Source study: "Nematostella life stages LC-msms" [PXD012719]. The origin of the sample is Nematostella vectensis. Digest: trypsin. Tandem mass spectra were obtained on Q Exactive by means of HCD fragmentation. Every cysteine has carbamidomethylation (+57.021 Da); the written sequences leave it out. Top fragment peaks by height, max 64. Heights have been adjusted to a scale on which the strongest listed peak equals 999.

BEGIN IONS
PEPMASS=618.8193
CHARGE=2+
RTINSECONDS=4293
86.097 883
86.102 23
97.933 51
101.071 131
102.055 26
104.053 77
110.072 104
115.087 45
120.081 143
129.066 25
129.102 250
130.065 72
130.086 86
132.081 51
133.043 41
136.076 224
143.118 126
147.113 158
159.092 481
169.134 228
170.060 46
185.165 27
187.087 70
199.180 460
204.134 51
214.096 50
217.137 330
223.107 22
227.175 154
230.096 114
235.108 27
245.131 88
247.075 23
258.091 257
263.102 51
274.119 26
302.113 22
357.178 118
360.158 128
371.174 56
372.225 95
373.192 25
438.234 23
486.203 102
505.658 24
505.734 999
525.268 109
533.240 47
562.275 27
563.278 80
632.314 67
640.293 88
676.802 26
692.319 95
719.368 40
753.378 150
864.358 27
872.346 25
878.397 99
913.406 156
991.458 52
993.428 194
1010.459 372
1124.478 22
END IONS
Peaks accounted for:
147.11: y(1)
438.23: y(3)
525.27: y(4)
640.29: y(5)
753.38: y(6)
913.41: y(7)
1010.46: y(8)
505.73: y(8)^2+
562.28: y(9)^2+
227.18: b(2)
129.10: y(1)-18
130.09: y(1)-17
993.43: y(8)-17
199.18: a(2)
230.10: int(PC-28)
258.09: int(PC)
371.17: int(LPC)
486.20: int(PCID)
86.10: immonium L/I
101.07: immonium Q
133.04: immonium C(cam)
136.08: immonium Y
Top hit: ILPCIDSYQK
How sure: firm
Runners-up: n/a
Modifications: only the fixed ones; Calculated mass: 1235.6220 Da; Mass error: +1.6 ppm; Intensity explained: 61%; Backbone bonds with an ion: 8 of 9; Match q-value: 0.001; Specificity: one end was not made by the enzyme; Residues the ladder does not order: Y8-Q9